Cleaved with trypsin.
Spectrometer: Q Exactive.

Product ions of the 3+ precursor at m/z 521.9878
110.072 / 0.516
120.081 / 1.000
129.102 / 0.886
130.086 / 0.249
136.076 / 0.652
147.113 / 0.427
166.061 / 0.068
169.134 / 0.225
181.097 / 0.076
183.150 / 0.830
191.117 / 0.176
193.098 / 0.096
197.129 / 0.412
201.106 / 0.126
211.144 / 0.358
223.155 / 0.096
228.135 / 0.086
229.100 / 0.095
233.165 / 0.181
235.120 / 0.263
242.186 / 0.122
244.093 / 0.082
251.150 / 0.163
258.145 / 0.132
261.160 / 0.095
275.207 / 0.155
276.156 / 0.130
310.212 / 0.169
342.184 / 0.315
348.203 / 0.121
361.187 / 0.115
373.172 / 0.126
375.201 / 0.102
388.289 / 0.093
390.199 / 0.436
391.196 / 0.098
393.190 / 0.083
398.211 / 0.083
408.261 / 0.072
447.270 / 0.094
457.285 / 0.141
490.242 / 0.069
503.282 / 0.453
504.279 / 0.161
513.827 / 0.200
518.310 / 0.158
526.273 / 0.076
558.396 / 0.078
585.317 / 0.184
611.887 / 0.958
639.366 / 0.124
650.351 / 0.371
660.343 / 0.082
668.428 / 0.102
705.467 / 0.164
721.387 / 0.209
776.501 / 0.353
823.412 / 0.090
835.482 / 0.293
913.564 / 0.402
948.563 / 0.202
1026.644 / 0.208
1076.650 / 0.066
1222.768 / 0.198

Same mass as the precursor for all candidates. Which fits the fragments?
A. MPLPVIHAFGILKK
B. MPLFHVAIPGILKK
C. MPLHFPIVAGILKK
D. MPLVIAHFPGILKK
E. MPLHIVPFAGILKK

A = MPLPVIHAFGILKK. Ion types: b and y; matched: 15 for A, 9 for B, 9 for C, 9 for D and 10 for E.

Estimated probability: 99%
What each peak is: 110.072 -> imm H, 120.081 -> imm F, 129.102 -> y1-H2O, 130.086 -> y1-NH3, 147.113 -> y1, 201.106 -> a2, 229.100 -> b2, 275.207 -> y2, 310.212 -> int. LPV, 342.184 -> b3, 388.289 -> y3, 408.261 -> y11(3+), 447.270 -> int. PVIH, 457.285 -> y8(2+), 513.827 -> y9(2+), 518.310 -> int. PVIHA, 558.396 -> y5, 611.887 -> y11(2+), 668.428 -> y12(2+), 705.467 -> y6, 776.501 -> y7, 913.564 -> y8, 1026.644 -> y9, 1222.768 -> y11